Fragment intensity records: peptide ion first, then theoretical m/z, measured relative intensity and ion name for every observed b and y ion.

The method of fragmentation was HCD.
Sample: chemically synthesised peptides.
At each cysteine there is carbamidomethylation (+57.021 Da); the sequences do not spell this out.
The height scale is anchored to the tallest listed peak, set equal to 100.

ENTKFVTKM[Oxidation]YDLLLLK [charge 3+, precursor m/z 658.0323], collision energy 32
	(147.113,100) = y1
	(244.093,26) = b2
	(260.197,81) = y2
	(345.140,10) = b3
	(373.281,34) = y3
	(473.235,5) = b4
	(486.365,16) = y4
	(512.791,6) = y8++
	(548.279,5) = b9++
	(576.839,21) = y9++
	(599.449,38) = y5
	(620.304,17) = b5
	(627.362,22) = y10++
	(629.810,4) = b10++
	(676.897,16) = y11++
	(687.324,12) = b11++
	(714.476,36) = y6
	(719.372,24) = b6
	(743.866,14) = b12++
	(750.431,35) = y12++
	(800.408,16) = b13++
	(814.478,17) = y13++
	(820.420,17) = b7
	(856.950,7) = b14++
	(865.002,14) = y14++
	(877.539,63) = y7
	(922.023,3) = y15++
	(948.515,12) = b8
	(1024.575,34) = y8
	(1152.670,5) = y9
	(1253.717,5) = y10
	(1352.786,3) = y11

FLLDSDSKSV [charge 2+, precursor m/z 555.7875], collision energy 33
	(118.086,5) = y1
	(205.118,12) = y2
	(261.160,99) = b2
	(333.213,22) = y3
	(374.244,3) = b3
	(420.245,29) = y4
	(425.711,2) = y8++
	(489.271,4) = b4
	(535.272,9) = y5
	(622.304,40) = y6
	(691.330,11) = b6
	(737.331,58) = y7
	(778.362,5) = b7
	(850.415,100) = y8
	(906.457,2) = b8
	(963.499,12) = y9
	(993.489,2) = b9

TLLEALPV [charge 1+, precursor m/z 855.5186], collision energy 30
	(215.139,100) = y2
	(328.223,53) = y3
	(399.260,31) = y4
	(457.266,45) = b4
	(528.303,94) = y5
	(641.387,20) = y6

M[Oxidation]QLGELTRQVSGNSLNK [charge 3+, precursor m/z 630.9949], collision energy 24
	(147.113,2) = y1
	(261.156,3) = y2
	(276.101,26) = b2
	(389.185,21) = b3
	(446.207,2) = b4
	(473.245,2) = b8++
	(473.751,2) = y9++
	(537.274,7) = b9++
	(551.802,3) = y10++
	(575.249,2) = b5
	(586.808,7) = b10++
	(602.326,9) = y11++
	(630.324,64) = b11++
	(632.336,5) = y6
	(658.868,12) = y12++
	(688.333,1) = b6
	(719.368,16) = y7
	(723.389,8) = y13++
	(751.900,100) = y14++
	(759.372,2) = b14++
	(808.442,70) = y15++
	(818.437,3) = y8
	(872.471,9) = y16++
	(946.495,2) = y9

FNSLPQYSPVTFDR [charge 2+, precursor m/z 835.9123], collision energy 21
	(175.119,1) = y1
	(262.119,9) = b2
	(290.146,1) = y2
	(349.151,19) = b3
	(462.235,15) = b4
	(538.262,3) = y4
	(605.299,58) = y10++
	(661.841,7) = y11++
	(687.346,2) = b6
	(705.357,3) = y12++
	(734.383,9) = y6
	(821.415,14) = y7
	(850.409,5) = b7
	(937.441,4) = b8
	(984.479,7) = y8
	(1112.537,3) = y9
	(1133.563,2) = b10
	(1209.590,100) = y10
	(1322.674,2) = y11
	(1409.706,4) = y12

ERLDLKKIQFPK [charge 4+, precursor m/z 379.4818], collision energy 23
	(147.113,2) = y1
	(244.166,3) = y2
	(334.555,100) = y8+++
	(380.739,5) = y6++
	(391.234,3) = y3
	(442.272,3) = b7++
	(444.787,14) = y7++
	(456.938,2) = b11+++
	(501.329,1) = y8++
	(514.262,57) = b4
	(627.346,1) = b5
	(632.377,2) = y5
	(636.377,3) = b10++
	(760.472,2) = y6

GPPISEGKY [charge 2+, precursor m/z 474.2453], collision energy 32
	(155.081,61) = b2
	(182.081,7) = y1
	(252.134,16) = b3
	(310.176,9) = y2
	(365.218,2) = b4
	(367.198,16) = y3
	(397.208,6) = y7++
	(445.735,10) = y8++
	(452.250,1) = b5
	(496.240,9) = y4
	(581.293,1) = b6
	(583.272,39) = y5
	(696.356,13) = y6
	(793.409,100) = y7

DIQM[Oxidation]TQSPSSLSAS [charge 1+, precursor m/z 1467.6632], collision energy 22
	(357.177,2) = b3
	(504.212,6) = b4
	(605.260,9) = b5
	(648.320,100) = y7
	(733.319,18) = b6
	(735.352,53) = y8
	(820.351,70) = b7
	(863.411,15) = y9
	(917.403,2) = b8
	(964.458,14) = y10
	(1004.435,15) = b9
	(1091.467,15) = b10
	(1111.494,12) = y11
	(1204.551,59) = b11
	(1239.552,13) = y12
	(1291.583,25) = b12
	(1362.621,25) = b13

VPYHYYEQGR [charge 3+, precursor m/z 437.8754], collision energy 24
	(232.140,3) = y2
	(360.199,9) = y3
	(408.188,2) = y6++
	(476.717,30) = y7++
	(489.242,10) = y4
	(497.251,2) = b4
	(558.249,19) = y8++
	(606.775,100) = y9++
	(652.305,12) = y5
	(815.368,18) = y6
	(952.427,8) = y7
	(1115.490,1) = y8

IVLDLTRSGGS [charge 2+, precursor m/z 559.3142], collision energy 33
	(106.050,1) = y1
	(163.071,1) = y2
	(213.160,56) = b2
	(326.244,2) = b3
	(441.271,4) = b4
	(453.238,2) = y9++
	(463.226,5) = y5
	(564.274,18) = y6
	(677.358,30) = y7
	(792.385,44) = y8
	(811.504,1) = b7
	(905.469,100) = y9
	(1004.537,11) = y10

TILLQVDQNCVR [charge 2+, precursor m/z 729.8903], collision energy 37
	(175.119,18) = y1
	(215.139,100) = b2
	(274.187,5) = y2
	(328.223,35) = b3
	(434.218,7) = y3
	(441.307,3) = b4
	(548.261,10) = y4
	(676.320,54) = y5
	(791.346,39) = y6
	(890.415,45) = y7
	(1018.473,43) = y8
	(1131.557,28) = y9
	(1244.642,17) = y10

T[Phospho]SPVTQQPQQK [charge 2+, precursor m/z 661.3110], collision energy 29
	(147.113,10) = y1
	(275.171,9) = y2
	(403.230,2) = y3
	(429.227,2) = y7++
	(500.283,62) = y4
	(527.288,100) = y9++
	(570.804,13) = y10++
	(628.341,12) = y5
	(756.400,12) = y6
	(857.448,58) = y7
	(956.516,51) = y8
	(1053.569,21) = y9
	(1140.601,13) = y10

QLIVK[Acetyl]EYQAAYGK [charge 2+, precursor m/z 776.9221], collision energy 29
	(147.113,11) = y1
	(204.134,58) = y2
	(242.150,100) = b2
	(355.234,71) = b3
	(367.198,54) = y3
	(438.235,29) = y4
	(454.302,12) = b4
	(509.272,28) = y5
	(550.275,8) = y9++
	(599.809,6) = y10++
	(624.408,5) = b5
	(637.330,15) = y6
	(800.394,38) = y7
	(916.514,1) = b7
	(929.436,53) = y8
	(1099.542,56) = y9
	(1198.610,31) = y10
	(1311.694,15) = y11

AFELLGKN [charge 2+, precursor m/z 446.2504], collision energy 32
	(133.061,21) = y1
	(219.113,100) = b2
	(261.156,40) = y2
	(318.177,100) = y3
	(348.155,42) = b3
	(431.261,66) = y4
	(461.239,6) = b4
	(544.345,46) = y5
	(673.388,66) = y6
	(820.456,9) = y7